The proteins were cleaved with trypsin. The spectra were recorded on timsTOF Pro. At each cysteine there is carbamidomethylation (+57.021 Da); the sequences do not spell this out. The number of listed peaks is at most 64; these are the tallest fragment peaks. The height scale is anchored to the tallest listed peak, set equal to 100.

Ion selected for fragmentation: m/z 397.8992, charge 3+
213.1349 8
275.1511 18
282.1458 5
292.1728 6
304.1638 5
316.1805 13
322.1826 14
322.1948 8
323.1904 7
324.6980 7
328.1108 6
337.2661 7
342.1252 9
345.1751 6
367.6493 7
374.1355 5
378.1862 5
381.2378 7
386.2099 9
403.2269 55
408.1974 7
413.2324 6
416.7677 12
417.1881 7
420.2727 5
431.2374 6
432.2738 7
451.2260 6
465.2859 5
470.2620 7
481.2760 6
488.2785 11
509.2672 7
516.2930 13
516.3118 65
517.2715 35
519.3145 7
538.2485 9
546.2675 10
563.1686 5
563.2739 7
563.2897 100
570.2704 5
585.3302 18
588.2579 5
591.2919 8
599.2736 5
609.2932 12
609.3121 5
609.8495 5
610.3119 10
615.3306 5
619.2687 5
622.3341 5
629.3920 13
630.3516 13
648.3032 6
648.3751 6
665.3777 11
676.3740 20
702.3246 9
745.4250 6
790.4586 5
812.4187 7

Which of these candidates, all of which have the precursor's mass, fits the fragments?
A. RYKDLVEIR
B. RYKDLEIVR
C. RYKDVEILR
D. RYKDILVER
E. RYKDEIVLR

Best fit: D

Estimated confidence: 99%
Peaks accounted for: 282.1458 = b4(2+) | 292.1728 = a2 | 304.1638 = y2 | 403.2269 = y3 | 420.2727 = a3 | 431.2374 = b3-NH3 | 516.3118 = y4 | 546.2675 = b4-NH3 | 563.2897 = b4 | 629.3920 = y5 | 648.3751 = a5 | 676.3740 = b5